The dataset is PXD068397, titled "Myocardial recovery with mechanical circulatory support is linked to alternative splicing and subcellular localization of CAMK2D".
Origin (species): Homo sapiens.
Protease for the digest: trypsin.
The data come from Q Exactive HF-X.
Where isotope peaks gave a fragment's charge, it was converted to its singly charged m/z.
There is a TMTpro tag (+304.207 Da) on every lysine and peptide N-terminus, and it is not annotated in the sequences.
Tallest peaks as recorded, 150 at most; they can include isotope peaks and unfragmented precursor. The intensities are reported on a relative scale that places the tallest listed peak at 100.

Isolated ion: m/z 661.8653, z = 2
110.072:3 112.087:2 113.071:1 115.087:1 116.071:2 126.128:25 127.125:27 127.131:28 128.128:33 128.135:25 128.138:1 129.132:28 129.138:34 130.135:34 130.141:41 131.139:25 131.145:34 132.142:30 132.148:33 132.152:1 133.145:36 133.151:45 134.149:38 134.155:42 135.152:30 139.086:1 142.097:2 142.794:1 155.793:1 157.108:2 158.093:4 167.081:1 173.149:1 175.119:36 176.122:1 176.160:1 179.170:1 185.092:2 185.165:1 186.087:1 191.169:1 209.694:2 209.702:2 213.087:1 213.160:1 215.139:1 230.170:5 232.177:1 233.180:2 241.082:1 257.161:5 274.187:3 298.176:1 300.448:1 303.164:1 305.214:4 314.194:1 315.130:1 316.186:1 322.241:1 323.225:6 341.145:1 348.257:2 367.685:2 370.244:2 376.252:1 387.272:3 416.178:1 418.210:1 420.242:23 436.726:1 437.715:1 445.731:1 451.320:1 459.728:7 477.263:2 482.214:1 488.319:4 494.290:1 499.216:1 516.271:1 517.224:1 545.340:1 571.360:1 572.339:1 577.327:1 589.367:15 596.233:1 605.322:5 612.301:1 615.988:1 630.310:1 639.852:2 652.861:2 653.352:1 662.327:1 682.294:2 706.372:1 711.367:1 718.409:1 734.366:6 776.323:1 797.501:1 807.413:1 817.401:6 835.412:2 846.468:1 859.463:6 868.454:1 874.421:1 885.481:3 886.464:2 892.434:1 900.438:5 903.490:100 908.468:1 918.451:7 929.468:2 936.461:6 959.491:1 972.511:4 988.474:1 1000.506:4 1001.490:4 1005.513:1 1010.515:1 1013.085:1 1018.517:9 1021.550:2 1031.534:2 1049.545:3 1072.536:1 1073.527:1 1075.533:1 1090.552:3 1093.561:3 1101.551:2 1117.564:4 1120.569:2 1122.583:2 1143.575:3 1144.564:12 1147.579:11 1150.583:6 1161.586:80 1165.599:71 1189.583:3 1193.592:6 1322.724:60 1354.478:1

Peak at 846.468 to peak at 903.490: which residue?
The peaks are 57.022 apart, matching glycine (G) with residue mass 57.021.

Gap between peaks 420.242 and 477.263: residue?
The peaks are 57.021 apart, matching glycine (G) with residue mass 57.021.

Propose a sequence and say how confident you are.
{"DGQETTLVR": "99%"}

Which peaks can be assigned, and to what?
Imm-R-17 at 112.09; reporter ion at 126.13; reporter ion at 127.13; reporter ion at 127.13; reporter ion at 128.13; reporter ion at 128.14; reporter ion at 128.14; reporter ion at 129.13; reporter ion at 129.14; reporter ion at 130.14; reporter ion at 130.14; reporter ion at 131.14; reporter ion at 131.15; reporter ion at 132.14; reporter ion at 132.15; reporter ion at 132.15; reporter ion at 133.15; reporter ion at 133.15; reporter ion at 134.15; reporter ion at 134.16; reporter ion at 135.15; y(1)-18 at 157.11; y(1)-17 at 158.09; y(1) at 175.12; y(1) isotope at 176.12; y(2)-17 at 257.16; y(2) at 274.19; int. TTL-18 at 298.18; tag ion at 305.21; int. GQE at 315.13; int. TTL at 316.19; y(3)-17 at 370.24; y(3) at 387.27; int. GQET at 416.18; b(1) at 420.24; b(2) at 477.26; y(4) at 488.32; y(5)-18 at 571.36; y(5)-17 at 572.34; a(3) at 577.33; y(5) at 589.37; b(3) at 605.32; prec-18^2+ at 652.86; prec-17^2+ at 653.35; a(4) at 706.37; y(6) at 718.41; b(4) at 734.37; a(5) at 807.41; b(5)-18 at 817.40; b(5) at 835.41; y(7) at 846.47; y(8)-18 at 885.48; y(8)-17 at 886.46; y(8) at 903.49; a(6) at 908.47; b(6)-18 at 918.45; b(6) at 936.46; a(7) at 1021.55; b(7)-18 at 1031.53; b(7) at 1049.55; prec at 1322.72

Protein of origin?
Fatty acid-binding protein, heart (FABP3, P05413), residues 99 to 107.

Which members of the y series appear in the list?
y1, y2, y3, y4, y5, y6, y7 and y8.

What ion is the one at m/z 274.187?
Ion y(2) is the peak at m/z 274.187: the last 2 residues (VR), charge 1+.